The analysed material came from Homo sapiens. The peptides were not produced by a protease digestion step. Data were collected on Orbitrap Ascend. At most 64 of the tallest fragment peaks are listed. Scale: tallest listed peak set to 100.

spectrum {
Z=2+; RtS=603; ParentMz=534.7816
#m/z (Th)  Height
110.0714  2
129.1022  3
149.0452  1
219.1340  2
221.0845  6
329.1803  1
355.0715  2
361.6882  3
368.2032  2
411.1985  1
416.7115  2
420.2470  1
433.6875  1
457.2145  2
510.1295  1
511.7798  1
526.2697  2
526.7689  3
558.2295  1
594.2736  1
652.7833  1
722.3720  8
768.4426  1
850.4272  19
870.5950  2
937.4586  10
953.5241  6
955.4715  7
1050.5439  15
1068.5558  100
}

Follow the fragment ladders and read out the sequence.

Precursor at m/z 534.7816 and 2+, hence neutral mass 1067.549 Da.

y series (read from the C-terminus; start 19.018, water plus a proton):
y2 219.1340: +200.1162 = perhaps L/I + S, or T + V (order unknown)
y 768.4426: +549.3086 = a stretch that the mass alone does not identify
y 953.5241: +185.0815 = perhaps A + N, or G + Q (order unknown)
From the end of the y ladder to the whole peptide (MH+): 115.03 = D

b series from the N-terminal end, starting value H+ (1.007):
b 457.2145: +456.2072 = a stretch that the mass alone does not identify
b 594.2736: +137.0591 = H
b 722.3720: +128.0984 = K
b 850.4272: +128.0552 = Q
b 937.4586: +87.0314 = S
From the last b ion up to MH+ less water: 113.09 = L/I

Given the precursor mass, the b ion at 457.2145 and the y ion at 768.4426 break bonds that are 156.09 apart: R

Combined: D[185.0815 Da]RHKQSL. These steps give only the mass of each gap. I and L are not distinguished.

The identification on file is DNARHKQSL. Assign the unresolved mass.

185.0815 Da is NA, whose residues add up to 185.080.
Peptide mass: 1067.547 Da (calculated).

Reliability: secure, 99%
Identified fragments:
ion	m/z
y2 +SL	219.1340
y6	768.4426
y7++ +A	420.2470
y8 +N	953.5241
b4	457.2145
b5 +H	594.2736
b6 +K	722.3720
b6++	361.6882
b7 +Q	850.4272
b8 +S	937.4586
y3-H2O	329.1803
b7-H2O++	416.7115
parent-NH3++	526.2697
parent	1068.5558
immonium H	110.0714